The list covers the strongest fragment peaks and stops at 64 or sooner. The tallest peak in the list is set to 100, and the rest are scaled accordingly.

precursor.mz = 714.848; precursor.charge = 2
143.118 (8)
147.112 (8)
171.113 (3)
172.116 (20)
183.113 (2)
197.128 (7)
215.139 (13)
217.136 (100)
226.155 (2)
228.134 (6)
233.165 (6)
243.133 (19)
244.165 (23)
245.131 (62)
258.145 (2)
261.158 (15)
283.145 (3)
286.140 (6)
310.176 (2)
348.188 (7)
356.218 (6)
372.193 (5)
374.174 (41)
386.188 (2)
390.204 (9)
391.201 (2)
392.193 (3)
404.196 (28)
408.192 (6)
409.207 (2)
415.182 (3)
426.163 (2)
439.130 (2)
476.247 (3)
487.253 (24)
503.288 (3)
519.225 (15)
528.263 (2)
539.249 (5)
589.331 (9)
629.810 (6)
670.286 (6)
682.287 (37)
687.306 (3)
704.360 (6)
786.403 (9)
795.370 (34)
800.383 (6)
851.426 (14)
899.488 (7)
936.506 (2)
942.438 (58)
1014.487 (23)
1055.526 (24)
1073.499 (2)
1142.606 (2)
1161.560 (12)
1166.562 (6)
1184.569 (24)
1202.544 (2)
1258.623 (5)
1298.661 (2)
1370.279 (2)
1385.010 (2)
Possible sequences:
  MLEIFLYDC(+57.02)PK (prob. 99%)
Modifications: carbamidomethylation on C9 | Chemical formula: C66H101N13O18S2 | Matched intensity: 71% | Bonds covered: 9 of 10 | Residues whose order the peaks leave open: M1-L2
Explained peaks: 147.112 = y1 | 215.139 = int(LE-CO) | 217.136 = a2 | 226.155 = y2-H2O | 243.133 = int(LE) | 244.165 = y2 | 245.131 = b2 | 356.218 = int(LEI) | 372.193 = int(EIF-H2O) | 374.174 = b3 | 386.188 = y3-H2O | 390.204 = int(EIF) | 404.196 = y3 | 439.130 = int(YDC(+57.02)) | 487.253 = b4 | 503.288 = int(LEIF) | 519.225 = y4 | 528.263 = y8²⁺ | 539.249 = int(FLYD) | 682.287 = y5 | 795.370 = y6 | 942.438 = y7 | 1055.526 = y8 | 1166.562 = y9-H2O | 1184.569 = y9
Apparently also in the isolation window: DGIELLGLEPENK/2 at m/z 713.88, with 261.158 = y2 | 286.140 = b3 | 415.182 = b4 | 786.403 = y7 | 899.488 = y8

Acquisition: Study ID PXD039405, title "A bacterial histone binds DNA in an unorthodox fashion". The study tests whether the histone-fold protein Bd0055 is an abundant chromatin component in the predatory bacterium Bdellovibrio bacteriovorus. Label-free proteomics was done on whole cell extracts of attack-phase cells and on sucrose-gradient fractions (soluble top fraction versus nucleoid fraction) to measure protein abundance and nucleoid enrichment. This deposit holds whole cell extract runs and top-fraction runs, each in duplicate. Recorded for this sample: organism: Bdellovibrio bacteriovorus; material: cells; extract: whole cell extract; method: Q Exactive, HCD, 120 min gradient. The digestion used trypsin. Frag. method: HCD.